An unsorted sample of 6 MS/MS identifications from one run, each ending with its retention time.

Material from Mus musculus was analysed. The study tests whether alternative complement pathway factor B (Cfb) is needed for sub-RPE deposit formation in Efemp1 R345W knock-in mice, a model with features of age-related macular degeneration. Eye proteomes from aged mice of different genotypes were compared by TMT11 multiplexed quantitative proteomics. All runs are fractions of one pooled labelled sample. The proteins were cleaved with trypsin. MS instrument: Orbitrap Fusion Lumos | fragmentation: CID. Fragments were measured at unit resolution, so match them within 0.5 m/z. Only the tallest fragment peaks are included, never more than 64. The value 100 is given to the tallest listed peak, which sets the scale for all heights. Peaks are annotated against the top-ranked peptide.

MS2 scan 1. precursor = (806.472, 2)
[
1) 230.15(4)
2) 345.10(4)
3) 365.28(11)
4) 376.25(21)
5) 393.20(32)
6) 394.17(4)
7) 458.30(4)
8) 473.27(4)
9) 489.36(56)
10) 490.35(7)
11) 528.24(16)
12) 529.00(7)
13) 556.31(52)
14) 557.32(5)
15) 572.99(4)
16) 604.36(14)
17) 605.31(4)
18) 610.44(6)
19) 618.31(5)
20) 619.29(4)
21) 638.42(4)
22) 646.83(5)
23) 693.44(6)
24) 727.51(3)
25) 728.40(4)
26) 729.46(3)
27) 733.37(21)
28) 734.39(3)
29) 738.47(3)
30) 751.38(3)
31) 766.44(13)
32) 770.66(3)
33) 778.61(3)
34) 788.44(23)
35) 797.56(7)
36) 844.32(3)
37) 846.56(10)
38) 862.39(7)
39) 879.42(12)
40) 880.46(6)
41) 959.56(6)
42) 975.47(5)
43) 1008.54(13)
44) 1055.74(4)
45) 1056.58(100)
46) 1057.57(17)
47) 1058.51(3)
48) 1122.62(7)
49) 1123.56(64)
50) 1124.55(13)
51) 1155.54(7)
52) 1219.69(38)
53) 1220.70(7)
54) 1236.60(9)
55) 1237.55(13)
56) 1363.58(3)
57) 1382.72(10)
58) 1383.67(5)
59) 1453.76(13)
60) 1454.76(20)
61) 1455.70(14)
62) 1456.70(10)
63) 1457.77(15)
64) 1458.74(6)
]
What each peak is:
- a1+, 365.28
- y1+, 376.25
- b1+, 393.20
- b1+ isotope, 394.17
- y2+, 489.36
- y2+ isotope, 490.35
- a2+, 528.24
- b2+, 556.31
- b2+ isotope, 557.32
- y3+, 604.36
- y3+ isotope, 605.31
- y8++, 610.44
- y4+, 733.37
- y4+ isotope, 734.39
- a4+, 738.47
- b4+, 766.44
- precursor-H2O++, 797.56
- y5+, 846.56
- b5+, 879.42
- b5+ isotope, 880.46
- y6+, 959.56
- b6+, 1008.54
- y7+, 1056.58
- y7+ isotope, 1057.57
- b7+, 1123.56
- b7+ isotope, 1124.55
- y8+, 1219.69
- y8+ isotope, 1220.70
- b8+, 1236.60
Rank 1: (tmt)-YYPLIEDLK(tmt) (prob. 99%)
RT (min): 179.7

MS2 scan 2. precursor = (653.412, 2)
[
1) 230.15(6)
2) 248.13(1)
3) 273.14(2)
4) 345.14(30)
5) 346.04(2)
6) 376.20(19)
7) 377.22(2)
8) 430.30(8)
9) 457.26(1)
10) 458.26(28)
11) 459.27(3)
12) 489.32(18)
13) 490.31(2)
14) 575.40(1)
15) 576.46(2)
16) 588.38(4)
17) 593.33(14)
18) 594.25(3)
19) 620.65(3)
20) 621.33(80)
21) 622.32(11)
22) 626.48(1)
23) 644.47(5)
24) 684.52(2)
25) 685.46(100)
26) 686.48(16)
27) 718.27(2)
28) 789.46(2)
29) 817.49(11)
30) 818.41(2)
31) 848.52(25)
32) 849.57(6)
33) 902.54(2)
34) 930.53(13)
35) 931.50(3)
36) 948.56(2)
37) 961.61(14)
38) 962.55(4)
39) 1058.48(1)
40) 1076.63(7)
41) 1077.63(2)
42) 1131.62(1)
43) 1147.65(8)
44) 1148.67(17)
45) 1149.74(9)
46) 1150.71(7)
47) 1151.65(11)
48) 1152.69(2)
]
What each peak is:
- b1+, 345.14
- y1+, 376.20
- y1+ isotope, 377.22
- a2+, 430.30
- b2+, 458.26
- b2+ isotope, 459.27
- y2+, 489.32
- y2+ isotope, 490.31
- y3+, 588.38
- a3+, 593.33
- b3+, 621.33
- b3+ isotope, 622.32
- precursor-H2O++, 644.47
- y4+, 685.46
- y4+ isotope, 686.48
- b5+, 817.49
- b5+ isotope, 818.41
- y5+, 848.52
- y5+ isotope, 849.57
- b6+, 930.53
- b6+ isotope, 931.50
- y6+, 961.61
- y6+ isotope, 962.55
Rank 1: (tmt)-DLYPVIK(tmt) (prob. 99%)
RT (min): 144.5

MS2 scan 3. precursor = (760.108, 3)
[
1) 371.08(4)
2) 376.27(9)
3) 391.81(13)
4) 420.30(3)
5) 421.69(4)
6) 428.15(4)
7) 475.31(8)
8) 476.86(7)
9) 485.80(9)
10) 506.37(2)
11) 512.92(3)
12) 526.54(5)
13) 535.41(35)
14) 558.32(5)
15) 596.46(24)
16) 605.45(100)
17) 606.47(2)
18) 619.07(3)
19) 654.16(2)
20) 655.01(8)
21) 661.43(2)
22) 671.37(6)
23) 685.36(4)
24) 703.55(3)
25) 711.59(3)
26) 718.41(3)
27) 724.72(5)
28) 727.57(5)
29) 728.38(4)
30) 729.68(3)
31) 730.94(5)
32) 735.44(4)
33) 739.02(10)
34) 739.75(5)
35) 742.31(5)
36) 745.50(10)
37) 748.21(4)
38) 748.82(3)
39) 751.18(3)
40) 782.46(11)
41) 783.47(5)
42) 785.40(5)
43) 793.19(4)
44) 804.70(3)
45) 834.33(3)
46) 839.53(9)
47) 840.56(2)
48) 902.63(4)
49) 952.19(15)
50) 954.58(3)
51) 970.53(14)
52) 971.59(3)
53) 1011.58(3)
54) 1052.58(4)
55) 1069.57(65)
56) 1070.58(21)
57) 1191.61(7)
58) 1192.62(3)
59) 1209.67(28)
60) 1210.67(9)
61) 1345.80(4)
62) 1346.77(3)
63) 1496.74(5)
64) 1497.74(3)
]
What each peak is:
- y1+, 376.27
- y5++, 391.81
- y6++, 420.30
- y2+, 475.31
- b7++, 485.80
- y8++, 506.37
- b8++, 535.41
- b3+, 558.32
- y10-H2O++, 596.46
- y10++, 605.45
- y11++, 655.01
- b4+, 671.37
- y4+, 685.36
- b13++, 748.82
- y5+, 782.46
- y5+ isotope, 783.47
- b5+, 785.40
- y6+, 839.53
- y6+ isotope, 840.56
- b16++, 902.63
- b17++, 952.19
- y7+, 954.58
- b7+, 970.53
- b7+ isotope, 971.59
- y8+, 1011.58
- b8-NH3+, 1052.58
- b8+, 1069.57
- b8+ isotope, 1070.58
- y10-H2O+, 1191.61
- y10+, 1209.67
- y10+ isotope, 1210.67
- b13+, 1496.74
- b13+ isotope, 1497.74
Rank 1: (tmt)-TLNINGQVPTGDGPPLVK(tmt) (prob. 99%)
RT (min): 165.3

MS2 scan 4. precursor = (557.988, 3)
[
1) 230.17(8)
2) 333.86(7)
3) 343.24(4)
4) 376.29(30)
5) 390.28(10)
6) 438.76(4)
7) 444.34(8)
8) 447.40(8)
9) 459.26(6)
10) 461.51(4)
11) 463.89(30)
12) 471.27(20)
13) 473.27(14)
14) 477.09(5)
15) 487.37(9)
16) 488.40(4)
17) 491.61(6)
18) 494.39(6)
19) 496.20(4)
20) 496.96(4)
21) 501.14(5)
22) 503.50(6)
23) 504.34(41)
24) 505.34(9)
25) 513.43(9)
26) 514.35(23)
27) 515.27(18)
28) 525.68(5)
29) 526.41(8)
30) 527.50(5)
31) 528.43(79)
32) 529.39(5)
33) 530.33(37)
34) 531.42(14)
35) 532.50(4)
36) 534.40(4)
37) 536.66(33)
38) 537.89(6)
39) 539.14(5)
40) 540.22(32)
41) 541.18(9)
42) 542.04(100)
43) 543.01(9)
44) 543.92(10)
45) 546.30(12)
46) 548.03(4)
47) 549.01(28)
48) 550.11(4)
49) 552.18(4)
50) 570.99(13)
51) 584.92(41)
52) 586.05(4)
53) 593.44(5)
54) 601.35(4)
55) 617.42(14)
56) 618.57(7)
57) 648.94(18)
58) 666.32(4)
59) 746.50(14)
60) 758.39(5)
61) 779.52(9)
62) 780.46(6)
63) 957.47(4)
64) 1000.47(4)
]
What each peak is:
- b1+, 343.24
- y1+, 376.29
- b5++, 390.28
- y5++, 447.40
- b6++, 463.89
- y2-NH3+, 487.37
- y2-NH3+ isotope, 488.40
- y2+, 504.34
- y2+ isotope, 505.34
- b7++, 528.43
- b8++, 584.92
- y3+, 617.42
- y3+ isotope, 618.57
- b9++, 648.94
- b4+, 666.32
- y4+, 746.50
- b5+, 779.52
- b5+ isotope, 780.46
Rank 1: (tmt)-LHDALM(ox)ELQK(tmt) (prob. 99%)
RT (min): 126.9

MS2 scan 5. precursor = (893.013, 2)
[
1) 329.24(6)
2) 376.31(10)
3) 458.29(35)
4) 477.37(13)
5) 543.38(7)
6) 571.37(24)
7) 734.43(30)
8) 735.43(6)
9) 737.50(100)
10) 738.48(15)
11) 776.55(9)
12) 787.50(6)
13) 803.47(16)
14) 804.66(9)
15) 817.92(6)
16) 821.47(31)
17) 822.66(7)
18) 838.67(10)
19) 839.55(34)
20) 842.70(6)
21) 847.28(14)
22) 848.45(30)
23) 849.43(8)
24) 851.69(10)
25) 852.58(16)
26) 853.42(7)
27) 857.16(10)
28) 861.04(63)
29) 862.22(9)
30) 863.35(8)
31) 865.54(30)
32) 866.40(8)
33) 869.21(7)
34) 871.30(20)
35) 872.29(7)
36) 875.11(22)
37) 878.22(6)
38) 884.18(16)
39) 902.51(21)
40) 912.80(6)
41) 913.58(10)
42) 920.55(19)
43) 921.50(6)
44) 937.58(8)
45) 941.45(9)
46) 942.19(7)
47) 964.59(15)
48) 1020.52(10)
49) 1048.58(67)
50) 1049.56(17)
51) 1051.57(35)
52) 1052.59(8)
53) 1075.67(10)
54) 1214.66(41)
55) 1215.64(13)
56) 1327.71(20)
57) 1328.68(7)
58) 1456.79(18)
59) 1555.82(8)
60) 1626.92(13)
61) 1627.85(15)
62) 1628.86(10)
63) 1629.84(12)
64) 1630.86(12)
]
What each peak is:
- b1+, 329.24
- y1+, 376.31
- b2+, 458.29
- y2+, 477.37
- a3+, 543.38
- b3+, 571.37
- b4+, 734.43
- b4+ isotope, 735.43
- y4+, 737.50
- y4+ isotope, 738.48
- b5-H2O+, 803.47
- b5-H2O+ isotope, 804.66
- b5+, 821.47
- b5+ isotope, 822.66
- y5-NH3+, 848.45
- y5-NH3+ isotope, 849.43
- y5+, 865.54
- y5+ isotope, 866.40
- precursor-H2O++, 884.18
- b6-H2O+, 902.51
- b6+, 920.55
- b6+ isotope, 921.50
- y6+, 964.59
- b7+, 1048.58
- b7+ isotope, 1049.56
- y7+, 1051.57
- y7+ isotope, 1052.59
- y8+, 1214.66
- y8+ isotope, 1215.64
- y9+, 1327.71
- y9+ isotope, 1328.68
- y10+, 1456.79
Rank 1: (tmt)-VEIYSVQPYTK(tmt) (prob. 99%)
RT (min): 143.8

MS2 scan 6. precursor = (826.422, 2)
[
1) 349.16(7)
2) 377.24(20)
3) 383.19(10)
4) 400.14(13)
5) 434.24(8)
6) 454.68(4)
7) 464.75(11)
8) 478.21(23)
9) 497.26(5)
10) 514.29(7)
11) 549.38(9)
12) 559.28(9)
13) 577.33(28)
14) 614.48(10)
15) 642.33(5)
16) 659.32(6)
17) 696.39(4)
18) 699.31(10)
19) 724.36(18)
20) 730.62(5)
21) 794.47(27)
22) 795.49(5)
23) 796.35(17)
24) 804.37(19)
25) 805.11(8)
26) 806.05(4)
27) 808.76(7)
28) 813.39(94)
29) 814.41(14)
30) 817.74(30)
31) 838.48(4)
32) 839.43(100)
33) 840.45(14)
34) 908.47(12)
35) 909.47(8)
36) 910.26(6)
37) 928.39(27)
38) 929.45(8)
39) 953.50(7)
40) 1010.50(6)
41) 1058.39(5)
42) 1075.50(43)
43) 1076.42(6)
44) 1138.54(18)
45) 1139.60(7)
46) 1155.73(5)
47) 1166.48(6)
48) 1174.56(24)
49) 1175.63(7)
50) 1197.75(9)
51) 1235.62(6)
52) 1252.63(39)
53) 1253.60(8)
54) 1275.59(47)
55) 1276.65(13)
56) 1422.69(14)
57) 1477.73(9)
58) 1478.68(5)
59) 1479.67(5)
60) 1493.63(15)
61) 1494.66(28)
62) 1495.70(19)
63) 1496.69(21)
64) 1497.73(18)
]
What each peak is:
- a1+, 349.16
- b1+, 377.24
- y3-NH3+, 383.19
- y3+, 400.14
- y8++, 464.75
- b2+, 478.21
- y4-NH3+, 497.26
- y4+, 514.29
- a3+, 549.38
- b3-H2O+, 559.28
- b3+, 577.33
- y5+, 642.33
- a4+, 696.39
- y6+, 699.31
- b4+, 724.36
- y7-NH3+, 796.35
- y7+, 813.39
- y7+ isotope, 814.41
- precursor-H2O++, 817.74
- b5+, 839.43
- b5+ isotope, 840.45
- y8+, 928.39
- y8+ isotope, 929.45
- b6+, 953.50
- b7+, 1010.50
- y9-NH3+, 1058.39
- y9+, 1075.50
- y9+ isotope, 1076.42
- b8+, 1138.54
- b8+ isotope, 1139.60
- y10+, 1174.56
- y10+ isotope, 1175.63
- b9-NH3+, 1235.62
- b9+, 1252.63
- b9+ isotope, 1253.60
- y11+, 1275.59
- y11+ isotope, 1276.65
- b11+, 1477.73
- b11+ isotope, 1478.68
Rank 1: (tmt)-FTVFDNGQNPQR (prob. 99%)
RT (min): 116.4